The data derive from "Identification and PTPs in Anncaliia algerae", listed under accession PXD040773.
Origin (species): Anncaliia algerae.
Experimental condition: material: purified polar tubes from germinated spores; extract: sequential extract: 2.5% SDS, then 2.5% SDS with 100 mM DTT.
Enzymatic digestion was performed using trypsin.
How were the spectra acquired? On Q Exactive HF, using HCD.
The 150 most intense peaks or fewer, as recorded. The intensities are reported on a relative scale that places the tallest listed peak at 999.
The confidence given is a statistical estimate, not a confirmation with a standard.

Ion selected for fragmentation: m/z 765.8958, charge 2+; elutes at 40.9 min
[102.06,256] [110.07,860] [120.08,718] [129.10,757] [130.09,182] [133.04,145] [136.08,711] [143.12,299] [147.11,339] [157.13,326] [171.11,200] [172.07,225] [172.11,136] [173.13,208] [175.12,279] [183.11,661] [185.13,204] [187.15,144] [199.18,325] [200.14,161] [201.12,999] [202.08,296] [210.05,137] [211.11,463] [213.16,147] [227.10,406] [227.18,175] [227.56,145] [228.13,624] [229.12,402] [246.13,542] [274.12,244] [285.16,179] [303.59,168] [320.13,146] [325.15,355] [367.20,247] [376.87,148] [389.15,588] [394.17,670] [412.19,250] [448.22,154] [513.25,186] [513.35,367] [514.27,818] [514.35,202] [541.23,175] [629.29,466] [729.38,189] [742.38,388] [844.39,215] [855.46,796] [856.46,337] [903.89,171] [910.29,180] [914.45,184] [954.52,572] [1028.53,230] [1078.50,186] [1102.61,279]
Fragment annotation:
a1 102.06
immonium F 120.08
y1-H2O 129.10
y1-NH3 130.09
immonium Y 136.08
y1 147.11
a2 201.12
b2-H2O 211.11
b2 229.12
b3-H2O 325.15
y3 367.20
b4-H2O 412.19
internal VNSF 448.22
y4 514.27
y5 629.29
y6 742.38
y7 855.46
y7 M+1 856.46
y8 954.52
Rank 1: EVNSFVLLDFGYK
P(correct): 0.99
PTMs: none | Monoisotopic mass: 1529.7766 Da | Share of listed intensity explained: 45% | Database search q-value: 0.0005 | Measured neutral mass: 1529.777 Da | Order not shown by the fragments: E1-V2, N3-F5, G11-Y12